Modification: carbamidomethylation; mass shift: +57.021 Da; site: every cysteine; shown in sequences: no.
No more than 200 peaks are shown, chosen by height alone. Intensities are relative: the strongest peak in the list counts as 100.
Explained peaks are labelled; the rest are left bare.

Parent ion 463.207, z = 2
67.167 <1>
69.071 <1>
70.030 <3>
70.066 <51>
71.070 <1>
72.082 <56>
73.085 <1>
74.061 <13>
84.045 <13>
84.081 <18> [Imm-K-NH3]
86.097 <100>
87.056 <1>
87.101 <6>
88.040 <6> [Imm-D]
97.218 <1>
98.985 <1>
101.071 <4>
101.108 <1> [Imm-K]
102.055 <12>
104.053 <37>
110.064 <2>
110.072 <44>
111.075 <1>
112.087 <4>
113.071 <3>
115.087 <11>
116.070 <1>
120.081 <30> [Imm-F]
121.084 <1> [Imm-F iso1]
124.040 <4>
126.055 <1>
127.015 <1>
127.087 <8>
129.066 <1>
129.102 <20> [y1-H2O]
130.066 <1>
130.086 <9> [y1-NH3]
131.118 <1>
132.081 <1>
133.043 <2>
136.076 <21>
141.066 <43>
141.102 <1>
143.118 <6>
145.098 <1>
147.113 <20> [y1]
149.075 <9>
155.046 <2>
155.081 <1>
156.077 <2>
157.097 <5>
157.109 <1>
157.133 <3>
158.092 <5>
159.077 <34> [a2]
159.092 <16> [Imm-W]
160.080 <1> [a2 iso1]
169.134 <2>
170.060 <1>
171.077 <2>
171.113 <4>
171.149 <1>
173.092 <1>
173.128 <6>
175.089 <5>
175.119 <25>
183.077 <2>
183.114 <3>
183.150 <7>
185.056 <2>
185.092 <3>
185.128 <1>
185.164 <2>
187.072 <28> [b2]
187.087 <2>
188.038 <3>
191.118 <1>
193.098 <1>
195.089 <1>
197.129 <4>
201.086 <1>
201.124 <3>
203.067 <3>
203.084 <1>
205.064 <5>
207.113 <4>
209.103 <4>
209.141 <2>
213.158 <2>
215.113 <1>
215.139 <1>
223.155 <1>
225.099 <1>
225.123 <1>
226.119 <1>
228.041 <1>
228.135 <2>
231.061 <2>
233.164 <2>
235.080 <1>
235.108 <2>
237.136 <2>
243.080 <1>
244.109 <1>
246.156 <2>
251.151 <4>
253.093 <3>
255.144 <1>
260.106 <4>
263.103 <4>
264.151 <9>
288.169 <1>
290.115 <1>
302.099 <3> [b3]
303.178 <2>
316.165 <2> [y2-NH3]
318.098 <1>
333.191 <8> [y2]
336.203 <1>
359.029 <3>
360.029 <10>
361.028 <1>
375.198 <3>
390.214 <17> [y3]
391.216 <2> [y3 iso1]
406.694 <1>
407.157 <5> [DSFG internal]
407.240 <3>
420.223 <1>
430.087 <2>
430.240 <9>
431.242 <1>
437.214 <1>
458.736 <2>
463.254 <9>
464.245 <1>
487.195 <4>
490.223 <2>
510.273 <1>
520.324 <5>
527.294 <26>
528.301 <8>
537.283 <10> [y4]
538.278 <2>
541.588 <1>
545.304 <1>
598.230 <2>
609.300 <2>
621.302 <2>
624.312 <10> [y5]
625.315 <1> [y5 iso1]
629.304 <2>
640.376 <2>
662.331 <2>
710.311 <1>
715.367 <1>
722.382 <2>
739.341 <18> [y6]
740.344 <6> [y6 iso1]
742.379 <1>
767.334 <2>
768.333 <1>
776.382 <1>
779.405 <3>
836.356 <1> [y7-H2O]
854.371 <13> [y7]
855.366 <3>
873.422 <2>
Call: ADDSFGWK
Chance of being right: 99%
Other contenders: none in contention
PTMs: none
Calculated mass: 924.3977 Da
Order not shown by the fragments: none

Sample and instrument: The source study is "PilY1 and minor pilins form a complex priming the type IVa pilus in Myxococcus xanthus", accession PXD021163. Sample: Myxococcus xanthus DK 1622. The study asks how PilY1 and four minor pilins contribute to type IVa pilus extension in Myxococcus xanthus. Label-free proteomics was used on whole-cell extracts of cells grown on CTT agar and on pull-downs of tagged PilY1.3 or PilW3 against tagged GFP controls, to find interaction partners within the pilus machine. The sample: strain: DK1622 derivative. The protease used was trypsin. Spectra were acquired on Q Exactive.